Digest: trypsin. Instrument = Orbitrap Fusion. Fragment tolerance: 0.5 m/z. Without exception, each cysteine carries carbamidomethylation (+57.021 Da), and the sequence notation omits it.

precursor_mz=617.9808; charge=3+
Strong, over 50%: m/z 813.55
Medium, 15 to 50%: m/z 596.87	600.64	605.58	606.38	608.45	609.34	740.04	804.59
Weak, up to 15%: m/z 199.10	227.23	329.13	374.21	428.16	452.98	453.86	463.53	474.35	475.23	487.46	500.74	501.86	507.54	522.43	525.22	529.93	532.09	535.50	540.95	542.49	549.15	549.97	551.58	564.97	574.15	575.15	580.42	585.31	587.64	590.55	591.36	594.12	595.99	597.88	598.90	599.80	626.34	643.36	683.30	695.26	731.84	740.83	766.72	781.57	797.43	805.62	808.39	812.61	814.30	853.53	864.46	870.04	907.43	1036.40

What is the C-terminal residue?
K, lysine.

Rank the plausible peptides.
ILM(ox)LRPADGNETAGSYK
ID confidence: 0.99

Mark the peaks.
  525.22 y5
  626.34 y6
  605.58 y12^2
  683.30 y13^2
  740.04 y14^2
  813.55 y15^2
  870.04 y16^2
  580.42 y16^3
  227.23 b2
  374.21 b3
  487.46 b4
  643.36 b5
  853.53 b16^2
  608.45 y6-H2O
  609.34 y6-NH3
  804.59 y15-H2O^2

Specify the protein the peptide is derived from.
transketolase (KP509_24G032100, A0A8T2RVS4), residues 638 to 654.

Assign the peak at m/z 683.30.
The ion at m/z 683.30 is y13^2, corresponding to the last 13 residues (RPADGNETAGSYK), charge 2+.